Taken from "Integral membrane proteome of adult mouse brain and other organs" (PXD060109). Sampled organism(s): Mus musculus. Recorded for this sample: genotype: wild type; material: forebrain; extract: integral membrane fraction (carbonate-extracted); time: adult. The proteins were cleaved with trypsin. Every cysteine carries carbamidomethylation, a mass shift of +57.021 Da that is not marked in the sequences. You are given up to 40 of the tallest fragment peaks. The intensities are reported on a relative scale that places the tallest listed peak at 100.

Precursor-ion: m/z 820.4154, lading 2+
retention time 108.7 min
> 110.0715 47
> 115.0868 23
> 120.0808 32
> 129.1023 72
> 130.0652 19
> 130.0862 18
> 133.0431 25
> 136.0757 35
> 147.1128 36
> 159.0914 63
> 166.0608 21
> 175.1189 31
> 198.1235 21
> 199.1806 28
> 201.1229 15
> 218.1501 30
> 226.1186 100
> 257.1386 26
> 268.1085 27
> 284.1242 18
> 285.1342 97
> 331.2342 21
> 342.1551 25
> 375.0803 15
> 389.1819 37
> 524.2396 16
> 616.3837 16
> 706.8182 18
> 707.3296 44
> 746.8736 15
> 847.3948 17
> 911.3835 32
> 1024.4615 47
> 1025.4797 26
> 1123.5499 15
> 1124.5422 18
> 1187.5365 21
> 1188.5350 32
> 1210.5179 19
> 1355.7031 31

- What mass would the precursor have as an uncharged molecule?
  That works out to 1638.816 Da: (m/z − 1.00728) × 2.

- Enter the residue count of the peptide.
  Residue count: 14.

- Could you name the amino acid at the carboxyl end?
  K = lysine.

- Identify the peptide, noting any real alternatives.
  1) FHGYAYDGIWVIAK - confident

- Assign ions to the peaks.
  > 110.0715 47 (imm. H)
> 115.0868 23 (unassigned)
> 120.0808 32 (imm. F)
> 129.1023 72 (y(1)-H2O)
> 130.0652 19 (unassigned)
> 130.0862 18 (y(1)-NH3)
> 133.0431 25 (unassigned)
> 136.0757 35 (imm. Y)
> 147.1128 36 (y(1))
> 159.0914 63 (imm. W)
> 166.0608 21 (unassigned)
> 175.1189 31 (unassigned)
> 198.1235 21 (unassigned)
> 199.1806 28 (unassigned)
> 201.1229 15 (y(2)-NH3)
> 218.1501 30 (y(2))
> 226.1186 100 (unassigned)
> 257.1386 26 (a(2))
> 268.1085 27 (unassigned)
> 284.1242 18 (unassigned)
> 285.1342 97 (b(2))
> 331.2342 21 (y(3))
> 342.1551 25 (b(3))
> 375.0803 15 (unassigned)
> 389.1819 37 (unassigned)
> 524.2396 16 (unassigned)
> 616.3837 16 (y(5))
> 706.8182 18 (unassigned)
> 707.3296 44 (unassigned)
> 746.8736 15 (y(13)²⁺)
> 847.3948 17 (unassigned)
> 911.3835 32 (b(8))
> 1024.4615 47 (b(9))
> 1025.4797 26 (unassigned)
> 1123.5499 15 (unassigned)
> 1124.5422 18 (unassigned)
> 1187.5365 21 (unassigned)
> 1188.5350 32 (unassigned)
> 1210.5179 19 (b(10))
> 1355.7031 31 (y(12))